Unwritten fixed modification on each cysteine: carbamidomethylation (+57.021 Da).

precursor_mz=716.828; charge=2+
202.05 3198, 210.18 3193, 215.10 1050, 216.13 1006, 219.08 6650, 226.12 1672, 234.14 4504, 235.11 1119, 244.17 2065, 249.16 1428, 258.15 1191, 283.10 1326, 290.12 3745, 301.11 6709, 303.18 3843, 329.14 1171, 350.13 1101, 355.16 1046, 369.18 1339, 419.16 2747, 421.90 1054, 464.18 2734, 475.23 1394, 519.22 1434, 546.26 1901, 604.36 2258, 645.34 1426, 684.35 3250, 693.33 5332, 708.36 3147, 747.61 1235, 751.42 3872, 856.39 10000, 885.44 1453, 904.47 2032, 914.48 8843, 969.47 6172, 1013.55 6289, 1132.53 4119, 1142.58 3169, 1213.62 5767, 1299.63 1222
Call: DGQYLYFAGDGAR (confidence 99%)
Source protein: Acetyl-coenzyme A synthetase (acs, A0ABT6F250)
Neutral mass: 1431.641 Da
Labelled peaks: 283.10 [b3-H2O]; 301.11 [b3]; 303.18 [y3]; 464.18 [b4]; 475.23 [y5]; 546.26 [y6]; 693.33 [y7]; 856.39 [y8]; 969.47 [y9]; 1132.53 [y10]; 1299.63 [y12-H2O]

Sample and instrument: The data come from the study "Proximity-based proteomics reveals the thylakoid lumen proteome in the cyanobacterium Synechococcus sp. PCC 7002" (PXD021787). The study covers Synechococcus sp. and Picosynechococcus sp. PCC 7002. Sample details: strain: PCC 7002; material: cells; medium: A+ medium, 37 °C, continuous light; treatment: biotin-phenol 2.5 mM 30 min then H2O2 10 mM 1 min (APEX2 labelling); extract: streptavidin enrichment of biotinylated proteins, on-bead trypsin digest. Enzyme used for proteolysis: trypsin. Instrument used: Q Exactive HF-X. The software merged each recognised isotope cluster into one peak at charge 1.